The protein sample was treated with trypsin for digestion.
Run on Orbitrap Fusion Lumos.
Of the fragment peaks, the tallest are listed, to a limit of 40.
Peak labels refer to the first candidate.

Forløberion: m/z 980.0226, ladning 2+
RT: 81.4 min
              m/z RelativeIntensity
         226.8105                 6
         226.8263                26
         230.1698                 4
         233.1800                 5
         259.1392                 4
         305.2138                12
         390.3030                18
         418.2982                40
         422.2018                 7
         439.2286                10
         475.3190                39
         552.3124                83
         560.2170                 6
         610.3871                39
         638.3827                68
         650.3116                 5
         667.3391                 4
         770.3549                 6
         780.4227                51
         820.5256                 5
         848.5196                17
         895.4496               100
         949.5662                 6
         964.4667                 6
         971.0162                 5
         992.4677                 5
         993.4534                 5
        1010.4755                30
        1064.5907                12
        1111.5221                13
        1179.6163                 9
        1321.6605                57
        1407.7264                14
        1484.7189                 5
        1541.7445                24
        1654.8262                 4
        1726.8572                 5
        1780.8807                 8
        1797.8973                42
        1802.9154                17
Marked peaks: 259.1392: y2-NH3 | 305.2138: whole tag | 390.3030: a1 | 418.2982: b1 | 422.2018: y3-NH3 | 439.2286: y3 | 475.3190: b2 | 552.3124: y4 | 610.3871: a3 | 638.3827: b3 | 650.3116: y5-NH3 | 667.3391: y5 | 780.4227: y6 | 820.5256: a5 | 848.5196: b5 | 895.4496: y7 | 949.5662: b6 | 971.0162: prec-H2O++ | 992.4677: y8-H2O | 993.4534: y8-NH3 | 1010.4755: y8 | 1064.5907: b7 | 1111.5221: y9 | 1179.6163: b8 | 1321.6605: y11 | 1407.7264: b10 | 1484.7189: y12 | 1541.7445: y13
Peptide call: [TMTpro]-LGYPITDDLDIYTR
Probability correct: 0.99
Elemental formula: C83[13C]7H140N18[15N]2O28; Theoretical neutral mass: 1958.0321 Da; Precursor error: -0.8 ppm; Share of listed intensity explained: 84%; Backbone bonds with an ion: 10 of 13